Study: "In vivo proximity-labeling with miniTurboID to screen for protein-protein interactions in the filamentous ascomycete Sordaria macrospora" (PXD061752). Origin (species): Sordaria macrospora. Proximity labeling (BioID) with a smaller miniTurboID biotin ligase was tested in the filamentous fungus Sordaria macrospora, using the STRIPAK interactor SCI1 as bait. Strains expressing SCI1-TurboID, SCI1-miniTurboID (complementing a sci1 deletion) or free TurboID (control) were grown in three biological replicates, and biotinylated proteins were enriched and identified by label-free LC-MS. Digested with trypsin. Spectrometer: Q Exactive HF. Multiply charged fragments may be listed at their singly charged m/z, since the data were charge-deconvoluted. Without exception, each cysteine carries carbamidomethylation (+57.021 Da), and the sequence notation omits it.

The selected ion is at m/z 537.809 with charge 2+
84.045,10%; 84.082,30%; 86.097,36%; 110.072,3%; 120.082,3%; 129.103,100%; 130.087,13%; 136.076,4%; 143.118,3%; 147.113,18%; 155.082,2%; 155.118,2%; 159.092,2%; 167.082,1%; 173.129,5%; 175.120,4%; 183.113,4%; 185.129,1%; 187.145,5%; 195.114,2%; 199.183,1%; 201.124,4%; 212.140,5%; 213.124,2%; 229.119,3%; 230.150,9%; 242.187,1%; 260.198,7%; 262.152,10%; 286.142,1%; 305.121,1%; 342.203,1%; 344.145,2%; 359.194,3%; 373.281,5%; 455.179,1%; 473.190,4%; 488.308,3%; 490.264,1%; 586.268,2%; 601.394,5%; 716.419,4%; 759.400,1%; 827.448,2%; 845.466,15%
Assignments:
m/z 147.113: y1 +K
m/z 260.198: y2 +L
m/z 373.281: y3 +L
m/z 488.308: y4 +D
m/z 601.394: y5 +I
m/z 716.419: y6 +D
m/z 845.466: y7 +E
m/z 230.150: b2 +TK
m/z 359.194: b3 +E
m/z 129.103: y1-H2O
m/z 130.087: y1-NH3
m/z 242.187: y2-H2O
m/z 827.448: y7-H2O
m/z 212.140: b2-H2O
m/z 213.124: b2-NH3
m/z 342.203: int(IDL)
m/z 344.145: int(DID)
m/z 473.190: int(EDID)
m/z 84.045: imm. E-H2O
m/z 84.082: imm. K-NH3
m/z 86.097: imm. L/I
Possible identities:
  TKEDIDLLK (90%)
Mods: none
Molecular formula: C47H83N11O17
Monoisotopic mass: 1073.5968 Da
Explained intensity: 80%
Bond coverage: 7 of 8
Organism: Sordaria macrospora
Order not fixed by the main ion series: T1-K2